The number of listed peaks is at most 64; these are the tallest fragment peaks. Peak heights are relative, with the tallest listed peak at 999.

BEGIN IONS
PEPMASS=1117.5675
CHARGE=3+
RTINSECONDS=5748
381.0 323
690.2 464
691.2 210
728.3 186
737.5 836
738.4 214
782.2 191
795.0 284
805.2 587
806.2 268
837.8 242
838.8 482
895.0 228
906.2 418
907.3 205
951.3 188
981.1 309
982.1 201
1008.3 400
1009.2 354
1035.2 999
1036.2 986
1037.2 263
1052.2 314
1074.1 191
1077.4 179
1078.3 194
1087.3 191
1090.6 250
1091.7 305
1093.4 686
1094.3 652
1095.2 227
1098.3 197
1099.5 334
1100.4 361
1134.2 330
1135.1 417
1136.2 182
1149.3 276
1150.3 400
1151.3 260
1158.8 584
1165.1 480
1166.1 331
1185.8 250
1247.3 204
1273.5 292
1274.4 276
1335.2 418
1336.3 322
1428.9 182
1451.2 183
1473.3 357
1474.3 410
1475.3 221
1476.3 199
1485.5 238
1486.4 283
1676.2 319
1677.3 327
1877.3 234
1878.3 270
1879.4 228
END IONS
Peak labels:
mz,ion
381.0,y_3 +SFK
690.2,y_6 +PVI
805.2,y_7 +D
906.2,y_8 +T
1035.2,y_9 +E
1134.2,y_10 +V
1247.3,y_11 +L
737.5,y_13(2+) +PE
837.8,y_15(2+) +SN
951.3,y_17(2+) +LL
1008.3,y_18(2+) +D
1093.4,y_20(2+) +GL
1150.3,y_21(2+) +L
1185.8,y_22(2+) +A
795.0,b_7
981.1,b_9 +GE
1165.1,b_11 +AL
1335.2,b_13 +GL
782.2,b_15(2+) +DL
838.8,b_16(2+) +L
1158.8,b_22(2+)
1273.5,b_24(2+) +ET
1428.9,b_27(2+) +DPV
1485.5,b_28(2+) +I
1149.3,b_22-H2O(2+)
1052.2,b_10 or b_20(2+)
691.2,y_6 M+1
806.2,y_7 M+1
907.3,y_8 M+1
982.1,b_9 M+1
1166.1,b_11 M+1
1336.3,b_13 M+1
Candidates:
- NFNYGQAGEALGLDLLSNPELVETDPVISFK	99%
Mass error: +2.6 ppm
Explained intensity: 56%
Backbone bonds with an ion: 17 of 30
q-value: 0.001
Observed mass: 3349.681 Da
Order not fixed by the main ion series: N1-A7, G8-E9, G12-L13, S17-N18, P19-E20, P26-V27, S29-K31

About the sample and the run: Peptides were generated by digestion with trypsin. Fragmentation mode: CID. Low-resolution MS/MS; allow 0.5 m/z on fragment masses.